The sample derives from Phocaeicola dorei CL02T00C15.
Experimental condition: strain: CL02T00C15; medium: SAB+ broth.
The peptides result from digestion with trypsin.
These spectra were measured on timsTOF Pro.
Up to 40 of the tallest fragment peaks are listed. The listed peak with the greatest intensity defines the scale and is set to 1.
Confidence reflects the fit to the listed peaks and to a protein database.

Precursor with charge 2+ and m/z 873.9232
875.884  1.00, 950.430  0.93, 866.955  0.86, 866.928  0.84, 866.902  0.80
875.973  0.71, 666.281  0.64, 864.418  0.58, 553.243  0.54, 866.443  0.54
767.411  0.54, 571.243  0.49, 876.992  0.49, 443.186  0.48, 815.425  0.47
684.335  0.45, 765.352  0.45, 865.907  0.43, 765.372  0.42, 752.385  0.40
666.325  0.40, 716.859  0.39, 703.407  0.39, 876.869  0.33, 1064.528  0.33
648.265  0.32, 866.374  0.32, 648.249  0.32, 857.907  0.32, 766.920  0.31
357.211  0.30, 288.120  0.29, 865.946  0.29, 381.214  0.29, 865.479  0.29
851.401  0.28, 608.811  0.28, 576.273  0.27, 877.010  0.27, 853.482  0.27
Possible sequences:
#1 ENAQQLLNAVM[Oxidation]QDEK 0.99
Modifications: oxidation on M11
Chemical formula: C71H119N21O28S
Calculated mass: 1745.8254 Da
Neutral mass: 1745.832 Da
Explained peaks: y8 950.43; y5 666.28; b5-H2O 553.24; b5 571.24; b4 443.19; b6 684.34; y6 765.35; y13^2 752.39; b6-H2O 666.33; y12^2 716.86; b10-NH3 1064.53; y5-H2O 648.27